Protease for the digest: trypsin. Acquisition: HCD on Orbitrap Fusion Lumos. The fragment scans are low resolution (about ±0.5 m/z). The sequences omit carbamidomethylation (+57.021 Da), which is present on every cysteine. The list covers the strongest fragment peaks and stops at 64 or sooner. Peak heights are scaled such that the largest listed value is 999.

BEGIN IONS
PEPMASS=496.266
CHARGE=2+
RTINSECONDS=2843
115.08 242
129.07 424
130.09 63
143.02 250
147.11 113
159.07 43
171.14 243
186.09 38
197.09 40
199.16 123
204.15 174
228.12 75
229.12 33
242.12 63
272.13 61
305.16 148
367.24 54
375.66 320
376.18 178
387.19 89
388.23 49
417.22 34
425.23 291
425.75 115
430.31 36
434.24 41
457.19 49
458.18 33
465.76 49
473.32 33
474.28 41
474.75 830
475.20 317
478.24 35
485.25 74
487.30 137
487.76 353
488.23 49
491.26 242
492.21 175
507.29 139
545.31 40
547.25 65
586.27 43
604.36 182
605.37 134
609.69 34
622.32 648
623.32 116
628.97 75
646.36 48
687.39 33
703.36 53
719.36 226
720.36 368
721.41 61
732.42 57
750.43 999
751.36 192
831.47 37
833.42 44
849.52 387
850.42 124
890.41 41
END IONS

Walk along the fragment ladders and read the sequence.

Precursor: m/z 496.266; charge: 2+; neutral mass: 990.517 Da.

y ions, from the C-terminus, starting at water plus a proton (19.018):
y1 147.11: +128.09 = K/Q
y2 204.15: +57.04 = G
y3 305.16: +101.01 = T
y4 376.18: +71.02 = A
y5 507.29: +131.11 = M
y6 622.32: +115.03 = D
y7 750.43: +128.11 = K/Q
y8 849.52: +99.09 = V
From the last y ion up to MH+: 142.00 = maybe A + A

b ladder, starting at 1.007 for a proton, read from the N-terminus:
b(n) 143.02: +142.01 = maybe A + A
b(n) 242.12: +99.10 = V
b(n) 485.25: +243.13 = possibly D + K/Q, or E + N, or G + W, or R + S (order not shown)
b(n) 687.39: +202.14 = possibly A + M, or D + S, or T + T (order not shown)
From the last b ion up to MH+ less water: 286.12 = residues left unassigned

What the steps support is [142.01]V(K/Q)DMATG(K/Q); they leave the rest open.

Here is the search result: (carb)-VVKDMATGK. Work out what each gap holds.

142.01: (carb)-V, 142.074 by calculation
The peptide's calculated mass is 990.517 Da.

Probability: 85%
Peak assignments: 147.11 is y1 | 204.15 is y2 | 305.16 is y3 | 376.18 is y4 | 507.29 is y5 | 622.32 is y6 | 750.43 is y7 | 375.66 is y7²⁺ | 849.52 is y8 | 425.23 is y8²⁺ | 143.02 is b1 | 242.12 is b2 | 485.25 is b4 | 687.39 is b6 | 129.07 is y1-H2O | 186.09 is y2-H2O | 604.36 is y6-H2O | 732.42 is y7-H2O | 831.47 is y8-H2O | 115.08 is a1 | 487.30 is precursor-H2O²⁺ | 623.32 is y6 isotope | 751.36 is y7 isotope | 850.42 is y8 isotope